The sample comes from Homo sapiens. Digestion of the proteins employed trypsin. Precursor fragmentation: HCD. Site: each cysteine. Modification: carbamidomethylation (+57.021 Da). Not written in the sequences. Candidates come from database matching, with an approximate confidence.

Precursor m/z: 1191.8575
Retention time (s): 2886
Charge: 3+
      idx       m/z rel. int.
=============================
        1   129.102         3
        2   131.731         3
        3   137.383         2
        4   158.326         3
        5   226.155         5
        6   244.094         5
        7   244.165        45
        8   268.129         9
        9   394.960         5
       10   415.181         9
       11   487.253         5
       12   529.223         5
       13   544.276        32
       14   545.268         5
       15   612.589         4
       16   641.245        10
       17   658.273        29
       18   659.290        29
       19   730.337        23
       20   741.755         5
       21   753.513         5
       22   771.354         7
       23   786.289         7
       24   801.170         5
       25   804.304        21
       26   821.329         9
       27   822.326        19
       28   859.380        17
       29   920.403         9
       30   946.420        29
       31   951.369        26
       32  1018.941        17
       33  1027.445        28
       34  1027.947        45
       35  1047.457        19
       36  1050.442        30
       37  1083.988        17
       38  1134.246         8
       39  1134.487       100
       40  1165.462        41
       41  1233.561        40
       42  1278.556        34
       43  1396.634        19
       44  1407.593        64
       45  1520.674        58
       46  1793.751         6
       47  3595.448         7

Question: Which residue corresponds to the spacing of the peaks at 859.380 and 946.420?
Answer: Gap of 87.040 observed, consistent with residue mass 87.032 for serine (S).

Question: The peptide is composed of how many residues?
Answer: Its length is 33 residues.

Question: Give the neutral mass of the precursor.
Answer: Computed: 3572.551 Da. Method: (m/z − 1.00728) × 3.

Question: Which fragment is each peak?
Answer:
ion	m/z
y2	244.165
y5	487.253
y6	544.276
y7	659.290
y8	730.337
y9	859.380
y10	946.420
y11	1047.457
y12	1134.487
y13	1233.561
y14	1396.634
y20²⁺	1027.445
y21²⁺	1083.988
b7	822.326
b8	951.369
b9	1050.442
b10	1165.462
b11	1278.556
b12	1407.593
b13	1520.674
y1-H2O	129.102
y2-H2O	226.155
y20-NH3²⁺	1018.941
int EN	244.094
int PSTE	415.181
int PSTEN	529.223
int PSTENE	658.273
y20²⁺ isotope	1027.947

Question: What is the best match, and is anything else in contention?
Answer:
- [-17.0265]-QEVESHEEVDLELPSTENEYVSTSEADGGGEPK, probability 99%

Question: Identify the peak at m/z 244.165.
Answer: For m/z 244.165, the assignment is y2: the last 2 residues (PK), charge 1+.

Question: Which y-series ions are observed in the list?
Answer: y2, y5, y6, y7, y8, y9, y10, y11, y12, y13, y14, y20 and y21.

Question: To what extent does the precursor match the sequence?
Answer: The computed m/z is 1191.8552; the error is therefore +1.9 ppm.